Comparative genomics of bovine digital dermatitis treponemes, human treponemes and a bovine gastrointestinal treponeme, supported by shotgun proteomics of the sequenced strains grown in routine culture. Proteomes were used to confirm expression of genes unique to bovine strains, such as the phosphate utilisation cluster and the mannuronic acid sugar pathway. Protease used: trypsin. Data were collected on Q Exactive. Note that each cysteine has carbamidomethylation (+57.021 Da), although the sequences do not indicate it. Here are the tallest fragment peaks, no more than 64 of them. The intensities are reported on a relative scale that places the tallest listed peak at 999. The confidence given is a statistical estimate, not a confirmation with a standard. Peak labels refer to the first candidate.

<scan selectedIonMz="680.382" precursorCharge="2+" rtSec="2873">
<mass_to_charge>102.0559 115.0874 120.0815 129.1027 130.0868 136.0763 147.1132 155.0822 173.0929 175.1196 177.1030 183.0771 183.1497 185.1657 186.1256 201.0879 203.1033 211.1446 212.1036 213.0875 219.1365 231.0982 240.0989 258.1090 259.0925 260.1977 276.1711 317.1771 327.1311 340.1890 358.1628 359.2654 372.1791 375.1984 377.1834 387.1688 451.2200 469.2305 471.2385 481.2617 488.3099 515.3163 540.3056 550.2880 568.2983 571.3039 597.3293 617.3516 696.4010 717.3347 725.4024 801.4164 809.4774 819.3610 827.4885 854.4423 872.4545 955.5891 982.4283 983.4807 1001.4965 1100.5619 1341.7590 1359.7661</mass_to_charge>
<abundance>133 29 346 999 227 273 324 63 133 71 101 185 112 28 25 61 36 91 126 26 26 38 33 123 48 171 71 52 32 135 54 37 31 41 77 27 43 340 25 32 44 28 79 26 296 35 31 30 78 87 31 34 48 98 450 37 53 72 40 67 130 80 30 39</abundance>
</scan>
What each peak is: {"147.1132": "y(1)", "260.1977": "y(2)", "359.2654": "y(3)", "488.3099": "y(4)", "617.3516": "y(5)", "827.4885": "y(7)", "955.5891": "y(8)", "201.0879": "b(2)", "258.1090": "b(3)", "872.4545": "b(8)", "1001.4965": "b(9)", "1100.5619": "b(10)", "129.1027": "y(1)-H2O", "130.0868": "y(1)-NH3", "809.4774": "y(7)-H2O", "183.0771": "b(2)-H2O", "240.0989": "b(3)-H2O", "387.1688": "b(4)-H2O", "725.4024": "b(7)-H2O", "854.4423": "b(8)-H2O", "983.4807": "b(9)-H2O", "102.0559": "a(1)", "173.0929": "a(2)", "183.1497": "int. PL-CO", "211.1446": "int. PL", "231.0982": "int. EE-CO", "259.0925": "int. EE", "276.1711": "int. FK", "340.1890": "int. PLE", "358.1628": "int. EEV", "372.1791": "int. LEE", "469.2305": "int. PLEE", "568.2983": "int. PLEEV", "120.0815": "immonium F"}
Peptide candidates:
- EAGFKPLEEVIK (99%)
Elemental formula: C63H102N14O19 | Calculated mass: 1358.7446 Da | Cleavages seen: 9 of 11 | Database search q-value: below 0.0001 | Observed mass: 1358.749 Da